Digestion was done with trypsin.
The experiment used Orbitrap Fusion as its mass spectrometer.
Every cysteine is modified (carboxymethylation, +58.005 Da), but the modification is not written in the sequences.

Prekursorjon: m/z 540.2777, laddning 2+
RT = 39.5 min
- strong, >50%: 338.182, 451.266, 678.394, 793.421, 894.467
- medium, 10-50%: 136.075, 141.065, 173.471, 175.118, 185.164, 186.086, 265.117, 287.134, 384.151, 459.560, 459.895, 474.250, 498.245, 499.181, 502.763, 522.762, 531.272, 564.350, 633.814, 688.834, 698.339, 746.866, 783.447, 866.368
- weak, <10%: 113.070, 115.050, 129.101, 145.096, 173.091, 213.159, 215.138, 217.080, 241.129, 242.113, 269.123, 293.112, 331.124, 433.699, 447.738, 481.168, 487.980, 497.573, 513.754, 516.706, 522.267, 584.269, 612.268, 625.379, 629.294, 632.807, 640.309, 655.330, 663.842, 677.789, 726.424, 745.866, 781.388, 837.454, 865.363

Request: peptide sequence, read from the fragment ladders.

Given a precursor m/z of 540.2777 and a charge of 2+, the neutral mass equals 1078.541 Da.

y ions: C-terminus first, starting mass water plus a proton (19.018):
y1 175.118: +156.100 = R
y2 338.182: +163.064 = Y
y3 451.266: +113.084 = L/I
y4 564.350: +113.084 = L/I
y5 678.394: +114.044 = N
y6 793.421: +115.027 = D
y7 894.467: +101.046 = T
Last y ion to whole peptide (MH+): 185.08 = maybe A + N, or G + Q; order not shown

From the N-terminus, the b series, with one proton (1.007) as its origin:
b 115.050: +114.043 = maybe N, or G + G
b 186.086: +71.036 = A
b 287.134: +101.048 = T
b 629.294: +342.160 = residues left unassigned
What is left from the last b ion to MH+ less water: 432.24 = residues left unassigned

Together the steps give [114.043 Da]ATDNLLYR, with each open stretch written as its mass. L is written for L/I.

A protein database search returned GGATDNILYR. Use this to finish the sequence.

114.043 = GG (calculated 114.043)
The peptide's calculated mass is 1078.541 Da.

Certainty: very high, 99%
Fragment matches: b2 115.050, Y immonium 136.075, AT-CO internal 145.096, AT internal 173.091, y1 175.118, b3 186.086, TD internal 217.080, b4-H2O 269.123, b4 287.134, TDN internal 331.124, y2 338.182, b5-H2O 384.151, y7 2+ 447.738, y3 451.266, y8-H2O 2+ 474.250, b6-NH3 499.181, y9-H2O 2+ 502.763, prec-H2O 2+ 531.272, y4 564.350, b7-NH3 612.268, b7 629.294, y5 678.394, y6 793.421, y7 894.467